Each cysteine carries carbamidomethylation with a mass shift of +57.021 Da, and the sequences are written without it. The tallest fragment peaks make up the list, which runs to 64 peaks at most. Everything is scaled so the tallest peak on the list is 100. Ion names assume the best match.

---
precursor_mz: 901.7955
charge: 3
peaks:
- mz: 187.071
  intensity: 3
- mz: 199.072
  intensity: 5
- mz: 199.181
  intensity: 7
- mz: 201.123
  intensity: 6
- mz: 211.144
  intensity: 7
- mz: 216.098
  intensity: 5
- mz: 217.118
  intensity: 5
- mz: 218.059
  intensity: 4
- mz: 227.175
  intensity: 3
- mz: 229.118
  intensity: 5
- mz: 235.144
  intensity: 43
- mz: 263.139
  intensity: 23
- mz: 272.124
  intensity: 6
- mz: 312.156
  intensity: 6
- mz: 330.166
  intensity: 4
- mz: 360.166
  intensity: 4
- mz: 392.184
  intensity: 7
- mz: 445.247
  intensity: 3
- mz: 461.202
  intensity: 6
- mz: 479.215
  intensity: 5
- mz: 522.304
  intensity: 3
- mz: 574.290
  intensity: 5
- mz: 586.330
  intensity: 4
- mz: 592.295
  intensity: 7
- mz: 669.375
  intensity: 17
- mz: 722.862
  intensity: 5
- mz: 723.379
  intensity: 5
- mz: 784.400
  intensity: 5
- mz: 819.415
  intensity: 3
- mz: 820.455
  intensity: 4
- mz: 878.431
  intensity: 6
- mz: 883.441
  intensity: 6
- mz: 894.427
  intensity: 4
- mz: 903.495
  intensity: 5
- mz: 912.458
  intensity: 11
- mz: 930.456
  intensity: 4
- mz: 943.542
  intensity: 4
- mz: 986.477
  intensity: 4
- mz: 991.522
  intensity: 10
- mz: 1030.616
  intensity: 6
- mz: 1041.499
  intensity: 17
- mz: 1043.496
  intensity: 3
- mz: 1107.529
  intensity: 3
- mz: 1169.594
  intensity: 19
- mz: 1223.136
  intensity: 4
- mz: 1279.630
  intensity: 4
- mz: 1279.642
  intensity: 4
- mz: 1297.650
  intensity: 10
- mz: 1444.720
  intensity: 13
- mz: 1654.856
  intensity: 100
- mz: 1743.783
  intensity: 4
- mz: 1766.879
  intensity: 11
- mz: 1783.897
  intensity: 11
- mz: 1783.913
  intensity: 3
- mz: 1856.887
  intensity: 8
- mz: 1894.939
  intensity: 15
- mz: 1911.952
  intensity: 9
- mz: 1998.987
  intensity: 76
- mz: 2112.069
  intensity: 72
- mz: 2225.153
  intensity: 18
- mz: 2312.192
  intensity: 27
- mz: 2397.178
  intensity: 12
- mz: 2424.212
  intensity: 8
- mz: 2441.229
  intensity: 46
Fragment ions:
- y4, 522.304
- y5, 669.375
- y6, 784.400
- y7, 912.458
- y8, 1041.499
- y9, 1169.594
- y10, 1297.650
- y11, 1444.720
- y11 2+, 722.862
- y13, 1654.856
- y14, 1783.897
- y15, 1911.952
- y16, 1998.987
- y17, 2112.069
- y18, 2225.153
- y19, 2312.192
- y20, 2441.229
- b2, 263.139
- b3, 392.184
- b4, 479.215
- b5, 592.295
- y10-H2O, 1279.642
- y13-NH3 2+, 819.415
- y14-NH3, 1766.879
- y14-H2O 2+, 883.441
- y15-NH3, 1894.939
- b4-H2O, 461.202
- b5-H2O, 574.290
- b20-H2O, 2424.212
- a2, 235.144
- internal-LL-CO, 199.181
- internal-SL, 201.123
- internal-PL, 211.144
- internal-SQ, 216.098
- internal-LL, 227.175
- internal-VE, 229.118
- internal-ESL-H2O, 312.156
- internal-ESL, 330.166
Call: YVESLLSQEPLFQKEQDFFLSR
Reliability: firm
PTMs: none
Molecular formula: C125H187N29O38
Monoisotopic mass: 2702.3592 Da
Taxon: Nematostella vectensis
Order taken from the database: Y1-V2, P10-L11, F19-R22

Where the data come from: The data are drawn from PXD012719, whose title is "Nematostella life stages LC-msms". Source species: Nematostella vectensis. Protease: trypsin. The mass spectrometer was Q Exactive. Note that fragments of known charge are reported as if singly charged.